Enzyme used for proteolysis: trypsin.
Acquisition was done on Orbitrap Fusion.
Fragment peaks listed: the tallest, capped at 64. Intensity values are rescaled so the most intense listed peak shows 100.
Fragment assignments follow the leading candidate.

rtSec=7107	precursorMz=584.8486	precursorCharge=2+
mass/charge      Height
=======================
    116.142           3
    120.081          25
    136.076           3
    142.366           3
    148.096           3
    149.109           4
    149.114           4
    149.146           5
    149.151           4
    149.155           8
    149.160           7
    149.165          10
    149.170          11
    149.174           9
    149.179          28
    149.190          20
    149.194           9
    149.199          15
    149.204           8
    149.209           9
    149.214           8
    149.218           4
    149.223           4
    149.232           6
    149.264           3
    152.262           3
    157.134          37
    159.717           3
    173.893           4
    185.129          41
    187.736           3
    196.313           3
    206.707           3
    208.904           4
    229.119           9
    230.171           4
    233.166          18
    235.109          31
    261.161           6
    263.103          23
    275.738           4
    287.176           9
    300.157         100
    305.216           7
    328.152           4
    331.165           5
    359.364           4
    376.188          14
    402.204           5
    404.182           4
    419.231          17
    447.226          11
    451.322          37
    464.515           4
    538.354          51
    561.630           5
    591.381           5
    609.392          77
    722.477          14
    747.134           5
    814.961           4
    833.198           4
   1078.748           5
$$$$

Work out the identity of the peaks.
  451.322 y1
  538.354 y2
  609.392 y3
  722.477 y4
  185.129 b2
  300.157 b3
  447.226 b4
  591.381 y3-18
  157.134 a2
  419.231 a4
  229.119 int. LD
  233.166 int. FI-28
  235.109 int. DF-28
  261.161 int. FI
  263.103 int. DF
  376.188 int. LDF
  120.081 immonium F
  305.216 whole tag

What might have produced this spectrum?
- ALDFIASK(tmtpro) - 99%

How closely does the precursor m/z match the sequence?
With a calculated m/z of 584.8485, the error comes to +0.2 ppm.

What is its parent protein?
Alpha-actinin-1 (Actn1, Q7TPR4), residues 96 to 103; it is shared, with other genes numbering 2.

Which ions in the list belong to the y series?
y1, y2, y3 and y4.